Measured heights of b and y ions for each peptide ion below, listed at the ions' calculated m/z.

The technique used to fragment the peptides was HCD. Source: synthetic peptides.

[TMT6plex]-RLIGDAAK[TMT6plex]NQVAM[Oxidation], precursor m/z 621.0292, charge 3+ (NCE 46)
[166.05,470] y1,
[193.64,150] b1 2+,
[237.09,210] y2,
[250.18,30] b2 2+,
[306.72,10] b3 2+,
[335.23,30] b4 2+,
[386.27,210] b1,
[392.75,999] b5 2+,
[428.27,110] b6 2+,
[463.78,60] b7 2+,
[499.36,20] b2,
[642.41,120] b8 2+,
[669.46,30] b4,
[699.44,180] b9 2+,
[763.46,60] b10 2+,
[784.49,340] b5,
[855.52,60] b6,
[926.56,80] b7

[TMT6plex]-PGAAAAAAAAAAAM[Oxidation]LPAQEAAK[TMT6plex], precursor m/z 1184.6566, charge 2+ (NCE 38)
[376.28,639] y1,
[384.24,170] b2,
[447.31,370] y2,
[455.28,440] b3,
[518.35,470] y3,
[526.32,559] b4,
[597.36,569] b5,
[647.39,190] y4,
[668.39,599] b6,
[739.43,649] b7,
[775.45,100] y5,
[810.47,579] b8,
[881.50,539] b9,
[943.54,999] y7,
[952.54,370] b10,
[1023.58,430] b11,
[1056.63,220] y8,
[1094.62,330] b12,
[1165.65,270] b13,
[1203.66,50] y9,
[1274.70,60] y10,
[1312.69,60] b14

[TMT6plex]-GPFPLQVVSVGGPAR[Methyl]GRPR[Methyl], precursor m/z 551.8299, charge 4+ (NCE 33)
[286.19,20] y2,
[287.19,30] b1,
[379.89,20] y11 3+,
[384.24,20] b2,
[412.91,70] y12 3+,
[445.94,40] y13 3+,
[447.77,30] y8 2+,
[476.28,190] y9 2+,
[488.62,20] y14 3+,
[525.82,170] y10 2+,
[526.32,90] y15 3+,
[531.31,999] b3,
[558.67,40] y16 3+,
[569.33,809] y11 2+,
[618.87,849] y12 2+,
[640.38,20] b17 3+,
[668.40,559] y13 2+,
[732.43,420] y14 2+,
[741.45,280] b5,
[788.97,90] y15 2+,
[837.50,20] y16 2+,
[869.51,200] b6,
[968.58,50] b7

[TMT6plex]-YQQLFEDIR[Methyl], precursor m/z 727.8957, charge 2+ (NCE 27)
[189.13,70] y1,
[302.22,999] y2,
[393.23,50] b1,
[417.25,10] y3,
[521.29,30] b2,
[649.35,30] b3,
[762.43,30] b4,
[909.50,20] b5,
[1038.55,20] b6,
[1153.57,170] b7

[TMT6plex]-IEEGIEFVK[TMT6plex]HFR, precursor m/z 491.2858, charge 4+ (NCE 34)
[175.12,50] y1,
[230.13,30] y3 2+,
[272.84,10] y4 3+,
[305.86,10] y5 3+,
[322.19,30] y2,
[343.25,100] b1,
[354.89,50] y6 3+,
[397.90,60] y7 3+,
[408.76,170] y4 2+,
[435.59,20] y8 3+,
[454.60,10] y9 3+,
[458.29,210] y5 2+,
[459.25,50] y3,
[472.30,200] b2,
[531.82,629] y6 2+,
[596.35,999] y7 2+,
[601.34,120] b3,
[652.89,60] y8 2+,
[658.36,559] b4,
[681.40,70] y9 2+,
[771.45,80] b5,
[900.49,30] b6

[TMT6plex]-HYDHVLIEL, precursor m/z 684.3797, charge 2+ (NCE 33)
[132.10,10] y1,
[261.14,30] y2,
[367.23,20] b1,
[374.23,10] y3,
[391.69,999] b4 2+,
[441.23,979] b5 2+,
[497.77,739] b6 2+,
[530.29,20] b2,
[554.31,140] b7 2+,
[618.83,190] b8 2+,
[645.32,140] b3,
[782.38,230] b4,
[881.45,120] b5,
[994.53,60] b6,
[1107.61,10] b7

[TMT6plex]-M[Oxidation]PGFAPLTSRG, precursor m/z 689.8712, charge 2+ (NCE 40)
[232.14,80] y2,
[319.17,170] y3,
[377.21,330] b1,
[420.22,70] y4,
[533.30,30] y5,
[630.36,350] y6,
[678.35,80] b4,
[701.39,150] y7,
[749.39,150] b5,
[846.44,30] b6,
[848.46,90] y8,
[905.48,130] y9,
[1002.54,999] y10

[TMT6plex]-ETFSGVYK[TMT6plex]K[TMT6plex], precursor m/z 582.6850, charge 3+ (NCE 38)
[359.21,569] b1,
[367.27,120] y2 2+,
[376.28,999] y1,
[448.80,250] y3 2+,
[460.26,260] b2,
[526.85,130] y5 2+,
[570.36,500] y6 2+,
[607.33,200] b3,
[643.90,450] y7 2+,
[685.89,290] b8 2+,
[694.42,699] y8 2+,
[751.38,260] b5,
[850.45,220] b6,
[896.60,180] y3,
[1013.51,100] b7,
[1052.69,100] y5,
[1139.72,120] y6

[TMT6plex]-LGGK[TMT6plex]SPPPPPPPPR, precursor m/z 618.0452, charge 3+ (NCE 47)
[175.12,130] y1,
[233.64,20] y4 2+,
[272.17,60] y2,
[282.17,50] y5 2+,
[330.70,50] y6 2+,
[343.25,120] b1,
[369.22,140] y3,
[379.22,20] y7 2+,
[400.28,70] b2,
[407.78,270] b4 2+,
[427.75,10] y8 2+,
[451.30,999] b5 2+,
[457.30,70] b3,
[466.28,260] y4,
[499.82,70] b6 2+,
[548.35,20] b7 2+,
[563.33,300] y5,
[660.38,240] y6,
[757.44,200] y7,
[854.49,80] y8,
[951.54,70] y9,
[1038.57,20] y10

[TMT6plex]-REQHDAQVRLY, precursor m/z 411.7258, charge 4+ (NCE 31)
[182.08,60] y1,
[258.16,30] b2 2+,
[260.82,110] b4 3+,
[295.17,30] y2,
[299.16,450] b5 3+,
[322.19,110] b3 2+,
[322.84,70] b6 3+,
[365.52,20] b7 3+,
[390.72,430] b4 2+,
[448.23,999] b5 2+,
[450.58,160] b9 3+,
[451.27,220] y3,
[483.75,270] b6 2+,
[547.78,130] b7 2+,
[550.33,390] y4,
[597.31,30] b8 2+,
[643.37,50] b3,
[678.39,220] y5,
[749.43,50] y6,
[864.46,10] y7

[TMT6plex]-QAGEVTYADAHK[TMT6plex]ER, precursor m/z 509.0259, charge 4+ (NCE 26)
[175.12,20] y1,
[290.51,20] y5 3+,
[352.53,10] y7 3+,
[358.23,40] b1,
[406.89,110] y8 3+,
[429.27,70] b2,
[435.26,120] y5 2+,
[440.57,150] y9 3+,
[473.59,70] y10 3+,
[486.29,120] b3,
[492.77,180] y6 2+,
[528.29,529] y7 2+,
[609.83,809] y8 2+,
[615.33,649] b4,
[660.35,999] y9 2+,
[709.88,170] y10 2+,
[714.40,240] b5,
[774.40,30] y11 2+,
[815.45,80] b6

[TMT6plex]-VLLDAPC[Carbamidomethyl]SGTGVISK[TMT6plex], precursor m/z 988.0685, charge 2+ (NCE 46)
[329.24,999] b1,
[376.28,180] y1,
[442.32,549] b2,
[463.31,260] y2,
[555.41,140] b3,
[576.39,130] y3,
[670.43,659] b4,
[675.46,20] y4,
[732.48,50] y5,
[741.47,110] b5,
[833.53,10] y6,
[890.55,20] y7,
[977.58,10] y8